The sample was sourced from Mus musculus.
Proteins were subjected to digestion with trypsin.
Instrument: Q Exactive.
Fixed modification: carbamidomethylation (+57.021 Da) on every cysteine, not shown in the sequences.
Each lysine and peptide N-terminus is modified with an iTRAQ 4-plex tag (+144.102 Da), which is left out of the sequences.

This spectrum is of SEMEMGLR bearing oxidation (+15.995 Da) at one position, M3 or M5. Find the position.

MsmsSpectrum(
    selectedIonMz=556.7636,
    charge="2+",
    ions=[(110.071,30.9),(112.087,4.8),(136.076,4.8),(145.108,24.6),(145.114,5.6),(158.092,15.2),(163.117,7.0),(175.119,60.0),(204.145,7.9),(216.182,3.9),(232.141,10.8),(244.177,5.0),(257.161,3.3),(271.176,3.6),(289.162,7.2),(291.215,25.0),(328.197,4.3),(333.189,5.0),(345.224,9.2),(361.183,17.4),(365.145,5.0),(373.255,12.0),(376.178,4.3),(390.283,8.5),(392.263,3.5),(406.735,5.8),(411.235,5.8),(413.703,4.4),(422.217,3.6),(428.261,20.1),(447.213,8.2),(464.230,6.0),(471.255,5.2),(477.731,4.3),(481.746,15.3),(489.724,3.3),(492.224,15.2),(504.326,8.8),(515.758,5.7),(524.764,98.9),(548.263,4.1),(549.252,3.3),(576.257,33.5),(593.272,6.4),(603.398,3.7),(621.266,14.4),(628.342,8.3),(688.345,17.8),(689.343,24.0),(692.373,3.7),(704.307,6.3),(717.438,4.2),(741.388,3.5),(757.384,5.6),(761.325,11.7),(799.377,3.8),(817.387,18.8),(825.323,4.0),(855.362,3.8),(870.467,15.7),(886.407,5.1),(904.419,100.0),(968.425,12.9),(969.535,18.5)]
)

Localized to M5: SEMEM(ox)GLR. For b3 at 492.224 and b4 at 621.266, M5 gives a match and placement on M3 gives none.

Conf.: confident, 99%
Peaks accounted for:
112.087,immonium R-NH3
145.108,tag ion
158.092,y1-NH3
175.119,y1
204.145,a1
232.141,b1
271.176,y2-NH3
328.197,y3-NH3
333.189,a2
345.224,y3
361.183,b2
428.261,y4-CH4SO
464.230,a3
492.224,b3
524.764,precursor-CH4SO++
593.272,a4
621.266,b4
688.345,y6-CH4SO
704.307,b5-CH4SO
761.325,b6-CH4SO
817.387,y7-CH4SO
825.323,b6